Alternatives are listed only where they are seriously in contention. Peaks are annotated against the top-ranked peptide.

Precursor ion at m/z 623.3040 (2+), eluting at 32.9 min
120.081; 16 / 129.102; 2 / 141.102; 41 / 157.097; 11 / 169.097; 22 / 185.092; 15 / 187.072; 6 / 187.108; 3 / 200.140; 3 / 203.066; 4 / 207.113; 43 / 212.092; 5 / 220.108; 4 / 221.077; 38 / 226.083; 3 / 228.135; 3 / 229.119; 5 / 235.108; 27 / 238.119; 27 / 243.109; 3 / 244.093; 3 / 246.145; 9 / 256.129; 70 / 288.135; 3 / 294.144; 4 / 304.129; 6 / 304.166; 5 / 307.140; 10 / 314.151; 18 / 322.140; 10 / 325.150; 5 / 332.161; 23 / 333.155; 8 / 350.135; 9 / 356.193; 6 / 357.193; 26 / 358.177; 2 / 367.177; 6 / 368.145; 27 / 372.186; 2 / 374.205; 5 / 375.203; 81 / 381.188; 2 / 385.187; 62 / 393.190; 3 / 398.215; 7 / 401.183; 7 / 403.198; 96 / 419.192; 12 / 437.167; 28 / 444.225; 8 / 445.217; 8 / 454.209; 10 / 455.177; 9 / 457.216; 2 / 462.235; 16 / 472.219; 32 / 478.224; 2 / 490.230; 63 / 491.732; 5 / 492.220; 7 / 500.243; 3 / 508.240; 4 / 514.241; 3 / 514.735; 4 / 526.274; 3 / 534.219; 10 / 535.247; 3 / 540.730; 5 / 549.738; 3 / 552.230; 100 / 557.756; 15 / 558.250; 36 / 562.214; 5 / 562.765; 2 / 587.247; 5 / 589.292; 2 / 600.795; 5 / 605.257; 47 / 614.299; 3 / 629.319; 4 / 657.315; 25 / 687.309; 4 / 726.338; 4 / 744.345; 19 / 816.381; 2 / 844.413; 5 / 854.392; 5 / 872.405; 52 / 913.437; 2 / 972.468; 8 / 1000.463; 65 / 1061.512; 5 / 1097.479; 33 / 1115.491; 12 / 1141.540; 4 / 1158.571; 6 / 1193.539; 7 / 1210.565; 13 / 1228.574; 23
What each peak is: [(246.145, "y2"), (374.205, "y3"), (589.292, "y5"), (1061.512, "y9"), (1158.571, "y10"), (185.092, "b2"), (398.215, "b4"), (526.274, "b5"), (657.315, "b6"), (744.345, "b7"), (872.405, "b8"), (1000.463, "b9"), (557.756, "b10^2"), (228.135, "y2-H2O"), (229.119, "y2-NH3"), (356.193, "y3-H2O"), (1141.540, "y10-NH3"), (381.188, "b4-NH3"), (726.338, "b7-H2O"), (854.392, "b8-H2O"), (491.732, "b9-H2O^2"), (492.220, "b9-NH3^2"), (1097.479, "b10-NH3"), (157.097, "a2"), (629.319, "a6"), (844.413, "a8"), (972.468, "a9"), (614.299, "precursor-H2O^2")]
Proposed sequence: SPGRQMSQQNL
ID confidence: 99%
Modifications: none
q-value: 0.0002
Protein: Adenomatous polyposis coli protein (APC, P25054)
Position in protein: 2368-2378
Measured neutral mass: 1244.593 Da
Order taken from the database: G3-R4

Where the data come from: Species of origin: Homo sapiens. Conditions of this sample: material: primary tumor tissue (colon); clinical group: gastrointestinal stromal tumor; extract: HLA class I peptides (W6/32 immunoprecipitation). No enzymatic digestion preceded the measurement of these peptides. Measured on Orbitrap Ascend.